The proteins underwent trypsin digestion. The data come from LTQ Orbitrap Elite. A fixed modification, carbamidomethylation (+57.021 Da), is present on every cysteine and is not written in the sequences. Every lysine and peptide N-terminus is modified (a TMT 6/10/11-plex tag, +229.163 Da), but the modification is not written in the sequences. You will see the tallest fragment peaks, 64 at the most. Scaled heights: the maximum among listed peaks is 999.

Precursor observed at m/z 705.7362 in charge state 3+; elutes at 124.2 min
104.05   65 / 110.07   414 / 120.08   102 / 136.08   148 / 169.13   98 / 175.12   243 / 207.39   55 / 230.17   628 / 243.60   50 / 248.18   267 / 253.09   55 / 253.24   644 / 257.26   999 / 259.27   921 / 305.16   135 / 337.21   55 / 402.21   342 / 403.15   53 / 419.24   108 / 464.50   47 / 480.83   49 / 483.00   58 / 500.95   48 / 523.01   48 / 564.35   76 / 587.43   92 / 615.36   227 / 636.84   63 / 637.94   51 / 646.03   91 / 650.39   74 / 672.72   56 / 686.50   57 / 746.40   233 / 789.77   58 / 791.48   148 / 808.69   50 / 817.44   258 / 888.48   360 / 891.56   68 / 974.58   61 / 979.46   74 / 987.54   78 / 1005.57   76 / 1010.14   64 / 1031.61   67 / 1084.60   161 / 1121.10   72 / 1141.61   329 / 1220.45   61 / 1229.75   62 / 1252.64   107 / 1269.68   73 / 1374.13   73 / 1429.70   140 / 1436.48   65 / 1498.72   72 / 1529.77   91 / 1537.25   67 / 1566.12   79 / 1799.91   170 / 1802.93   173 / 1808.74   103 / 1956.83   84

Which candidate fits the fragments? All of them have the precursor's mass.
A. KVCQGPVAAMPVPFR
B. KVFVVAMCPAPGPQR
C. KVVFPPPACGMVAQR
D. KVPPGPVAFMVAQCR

KVCQGPVAAMPVPFR, option A. b and y ions matched: 15 for A, 4 for B, 4 for C and 5 for D.

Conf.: almost certain, 99%
Marked peaks: 104.05: M immonium; 120.08: F immonium; 175.12: y1; 230.17: cleaved tag; 305.16: y2-NH3; 402.21: y3-NH3; 419.24: y3; 587.43: b1; 615.36: y5; 686.50: b2; 746.40: y6; 817.44: y7; 888.48: y8; 974.58: b4; 987.54: y9; 1031.61: b5; 1084.60: y10; 1141.61: y11; 1252.64: y12-NH3; 1269.68: y12; 1429.70: y13